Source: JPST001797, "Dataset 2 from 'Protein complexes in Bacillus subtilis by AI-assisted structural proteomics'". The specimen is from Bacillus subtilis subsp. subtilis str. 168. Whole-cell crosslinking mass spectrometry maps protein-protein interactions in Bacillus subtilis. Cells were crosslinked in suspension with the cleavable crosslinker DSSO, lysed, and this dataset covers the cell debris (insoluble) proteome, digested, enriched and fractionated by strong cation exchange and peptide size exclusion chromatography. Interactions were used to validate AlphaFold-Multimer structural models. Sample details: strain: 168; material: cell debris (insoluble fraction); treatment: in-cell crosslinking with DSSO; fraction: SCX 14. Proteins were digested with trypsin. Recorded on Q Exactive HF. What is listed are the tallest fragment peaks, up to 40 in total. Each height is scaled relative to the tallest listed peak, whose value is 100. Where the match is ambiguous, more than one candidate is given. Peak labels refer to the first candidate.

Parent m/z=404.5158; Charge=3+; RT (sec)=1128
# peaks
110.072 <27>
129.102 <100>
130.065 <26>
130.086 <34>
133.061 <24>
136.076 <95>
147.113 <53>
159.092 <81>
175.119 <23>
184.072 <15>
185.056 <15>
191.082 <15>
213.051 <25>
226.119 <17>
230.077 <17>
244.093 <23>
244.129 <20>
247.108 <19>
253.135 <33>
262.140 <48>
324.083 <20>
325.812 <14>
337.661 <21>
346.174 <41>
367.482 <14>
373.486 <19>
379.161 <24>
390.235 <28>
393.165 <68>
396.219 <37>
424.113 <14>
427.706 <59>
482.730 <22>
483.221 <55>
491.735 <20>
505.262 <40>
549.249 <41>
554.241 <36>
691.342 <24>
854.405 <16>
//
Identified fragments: 147.113 y1; 262.140 y2; 390.235 y3; 505.262 y4; 253.135 y4 2+; 691.342 y5; 346.174 y5 2+; 854.405 y6; 427.706 y6 2+; 491.735 y7 2+; 549.249 y8 2+; 230.077 b2; 129.102 y1-H2O; 130.086 y1-NH3; 244.129 y2-H2O; 337.661 y5-NH3 2+; 482.730 y7-H2O 2+; 483.221 y7-NH3 2+; 213.051 b2-NH3; 244.093 int(DQ); 136.076 imm(Y); 159.092 imm(W)
Sequence: NDQYWDKDK
Certainty: 0.99
Other possibilities: -
Intensity explained: 68% | Bonds covered: 8 of 8 | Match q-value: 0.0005 | Taxon: Bacillus subtilis | Observed mass: 1210.526 Da